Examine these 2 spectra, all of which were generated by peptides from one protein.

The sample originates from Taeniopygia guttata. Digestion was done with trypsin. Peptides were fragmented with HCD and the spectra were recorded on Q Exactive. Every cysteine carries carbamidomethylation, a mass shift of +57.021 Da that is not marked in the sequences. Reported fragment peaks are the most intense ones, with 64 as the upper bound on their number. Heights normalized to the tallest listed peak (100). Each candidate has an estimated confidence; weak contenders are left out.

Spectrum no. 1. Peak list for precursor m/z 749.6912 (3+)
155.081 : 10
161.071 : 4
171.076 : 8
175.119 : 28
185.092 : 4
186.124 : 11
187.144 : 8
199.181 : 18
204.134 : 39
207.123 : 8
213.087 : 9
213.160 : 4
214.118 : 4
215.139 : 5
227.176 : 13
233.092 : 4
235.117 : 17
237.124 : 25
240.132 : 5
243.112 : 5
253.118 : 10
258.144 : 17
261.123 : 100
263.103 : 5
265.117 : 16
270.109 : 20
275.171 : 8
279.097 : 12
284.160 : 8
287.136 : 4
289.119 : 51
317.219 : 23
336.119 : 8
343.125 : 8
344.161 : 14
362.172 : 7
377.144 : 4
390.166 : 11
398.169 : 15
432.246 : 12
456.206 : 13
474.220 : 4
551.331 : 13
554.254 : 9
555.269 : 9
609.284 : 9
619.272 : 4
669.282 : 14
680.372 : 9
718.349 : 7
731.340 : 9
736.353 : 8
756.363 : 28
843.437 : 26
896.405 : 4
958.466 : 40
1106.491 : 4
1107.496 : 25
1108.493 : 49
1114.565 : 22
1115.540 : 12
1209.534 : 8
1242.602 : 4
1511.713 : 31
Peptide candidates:
- YN(deam)GSTIVPGDQGVDYETFKR, probability 0.98
Annotation: 175.119 -> y(1); 270.109 -> internal PGD; 279.097 -> b(2); 336.119 -> b(3); 398.169 -> internal PGDQ; 551.331 -> y(4); 554.254 -> internal PGDQGV; 619.272 -> b(6)-18; 680.372 -> y(5); 718.349 -> b(7)-18; 736.353 -> b(7); 756.363 -> y(13)^2; 843.437 -> y(6); 958.466 -> y(7); 1242.602 -> y(10); 1511.713 -> y(13)

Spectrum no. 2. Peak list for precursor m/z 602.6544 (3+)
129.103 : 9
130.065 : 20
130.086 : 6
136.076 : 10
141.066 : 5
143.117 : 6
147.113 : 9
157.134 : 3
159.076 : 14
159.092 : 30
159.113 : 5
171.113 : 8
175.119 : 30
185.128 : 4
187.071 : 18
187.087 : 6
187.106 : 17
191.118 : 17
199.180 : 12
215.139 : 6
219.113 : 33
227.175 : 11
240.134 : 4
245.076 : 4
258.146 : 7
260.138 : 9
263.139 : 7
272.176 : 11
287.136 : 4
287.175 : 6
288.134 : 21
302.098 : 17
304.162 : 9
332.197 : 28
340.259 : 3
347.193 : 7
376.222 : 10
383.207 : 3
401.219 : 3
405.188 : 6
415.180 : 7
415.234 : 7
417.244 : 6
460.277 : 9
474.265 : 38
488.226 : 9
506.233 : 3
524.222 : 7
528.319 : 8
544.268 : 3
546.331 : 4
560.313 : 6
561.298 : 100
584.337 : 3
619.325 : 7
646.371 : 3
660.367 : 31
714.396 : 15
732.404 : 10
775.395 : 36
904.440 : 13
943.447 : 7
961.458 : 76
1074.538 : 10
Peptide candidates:
- FALITWIGEDVSGLQ(deam)R, probability 0.99
Annotation: 143.117 -> internal IG-28; 157.134 -> internal AL-28; 159.076 -> internal GE-28; 159.092 -> imm. W; 159.113 -> internal VS-28; 171.113 -> internal IG; 175.119 -> y(1); 185.128 -> internal AL; 187.071 -> internal GE; 187.106 -> internal VS; 191.118 -> a(2); 199.180 -> internal LI-28; 215.139 -> internal IT; 219.113 -> b(2); 227.175 -> internal LI; 240.134 -> internal SGL-18; 245.076 -> internal ED; 258.146 -> internal SGL; 260.138 -> internal TW-28; 287.136 -> y(2)-17; 288.134 -> internal TW; 302.098 -> internal GED; 304.162 -> y(2); 332.197 -> b(3); 383.207 -> internal ITW-18; 401.219 -> internal ITW; 415.180 -> internal IGED; 417.244 -> y(3); 474.265 -> y(4); 528.319 -> b(5)-18; 544.268 -> y(5)-17; 546.331 -> b(5); 561.298 -> y(5); 660.367 -> y(6); 714.396 -> b(6)-18; 732.404 -> b(6); 775.395 -> y(7); 904.440 -> y(8); 943.447 -> y(9)-18; 961.458 -> y(9); 1074.538 -> y(10)

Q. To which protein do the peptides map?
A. Coactosin-like protein (COTL1, A0A674HIF9).

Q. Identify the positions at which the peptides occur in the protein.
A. YNGSTIVPGDQGVDYETFKR (320-339), FALITWIGEDVSGLQR (365-380).

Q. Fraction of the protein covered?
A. covered=36; length=431 residues; coverage=8%